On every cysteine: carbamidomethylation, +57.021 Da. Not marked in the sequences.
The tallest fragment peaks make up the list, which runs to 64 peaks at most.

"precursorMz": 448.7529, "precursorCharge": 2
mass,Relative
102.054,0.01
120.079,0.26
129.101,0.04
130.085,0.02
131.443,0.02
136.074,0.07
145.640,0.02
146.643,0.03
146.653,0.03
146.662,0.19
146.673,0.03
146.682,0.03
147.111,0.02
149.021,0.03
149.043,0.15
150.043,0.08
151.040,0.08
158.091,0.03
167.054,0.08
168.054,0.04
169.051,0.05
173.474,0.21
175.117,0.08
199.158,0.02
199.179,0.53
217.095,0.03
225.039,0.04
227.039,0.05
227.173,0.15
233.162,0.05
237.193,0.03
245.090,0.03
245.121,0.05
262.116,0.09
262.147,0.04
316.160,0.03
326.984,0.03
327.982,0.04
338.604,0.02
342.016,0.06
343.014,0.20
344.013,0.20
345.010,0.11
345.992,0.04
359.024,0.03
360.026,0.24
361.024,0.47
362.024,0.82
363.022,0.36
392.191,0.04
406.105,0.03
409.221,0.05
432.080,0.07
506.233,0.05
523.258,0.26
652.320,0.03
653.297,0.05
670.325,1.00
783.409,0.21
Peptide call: LLFNFSR
Confidence in the match: high
Modified residues: none
Precursor mass error: -0.4 ppm
Share of listed intensity explained: 39%
Backbone bonds with an ion: 5 of 6
Observed mass: 895.491 Da
Residues whose order the peaks leave open: N4-F5
Ion assignments: y1 (175.117) | y2 (262.147) | y4 (523.258) | y5 (670.325) | y6 (783.409) | b2 (227.173) | y1-NH3 (158.091) | y2-NH3 (245.121) | y3-NH3 (392.191) | y4-NH3 (506.233) | y5-H2O (652.320) | y5-NH3 (653.297) | a2 (199.179) | Imm-F (120.079)

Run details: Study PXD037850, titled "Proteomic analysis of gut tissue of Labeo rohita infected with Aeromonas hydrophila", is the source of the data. Organism: Labeo rohita. Conditions of this sample: material: intestine tissue; treatment: vehicle (PBS injection); time: 48 hours post infection. Digestion enzyme: trypsin. Fragmentation was carried out by HCD, with Orbitrap Fusion as the instrument.